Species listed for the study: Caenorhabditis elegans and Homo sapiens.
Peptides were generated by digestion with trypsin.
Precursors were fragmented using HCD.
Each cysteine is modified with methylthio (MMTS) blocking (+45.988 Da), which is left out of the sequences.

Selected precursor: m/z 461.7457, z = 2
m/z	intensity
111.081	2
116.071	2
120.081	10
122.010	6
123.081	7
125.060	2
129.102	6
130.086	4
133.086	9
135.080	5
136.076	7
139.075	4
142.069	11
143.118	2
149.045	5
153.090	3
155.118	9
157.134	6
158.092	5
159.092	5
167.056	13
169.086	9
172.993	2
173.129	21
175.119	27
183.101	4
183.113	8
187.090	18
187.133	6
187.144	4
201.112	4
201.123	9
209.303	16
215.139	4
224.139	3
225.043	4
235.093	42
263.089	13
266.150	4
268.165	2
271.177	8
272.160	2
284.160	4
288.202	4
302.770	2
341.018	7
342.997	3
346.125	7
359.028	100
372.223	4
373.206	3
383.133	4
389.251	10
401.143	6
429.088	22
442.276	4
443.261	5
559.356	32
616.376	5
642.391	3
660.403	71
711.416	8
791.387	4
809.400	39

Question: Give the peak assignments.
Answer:
175.119	y1 +R
288.202	y2 +L
389.251	y3 +T
559.356	y5 +VA
660.403	y6 +T
809.400	y7 +C
263.089	b2 +LC
158.092	y1-NH3
271.177	y2-NH3
372.223	y3-NH3
442.276	y4-H2O
443.261	y4-NH3
642.391	y6-H2O
791.387	y7-H2O
346.125	b3-H2O
235.093	a2
173.129	TV-CO internal
183.113	TV-H2O internal
187.144	TL-CO internal
201.123	TV internal
215.139	TL internal
272.160	TVA internal
373.206	TVAT internal

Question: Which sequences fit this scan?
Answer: LCTVATLR, probability 99%

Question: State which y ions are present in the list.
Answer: y1, y2, y3, y5, y6 and y7.

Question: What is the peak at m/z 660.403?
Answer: m/z 660.403 is y6: the last 6 residues (TVATLR), charge 1+.

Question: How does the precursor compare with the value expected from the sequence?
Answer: Theoretical m/z 461.7461; mass error -0.8 ppm.

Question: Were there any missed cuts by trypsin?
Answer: None.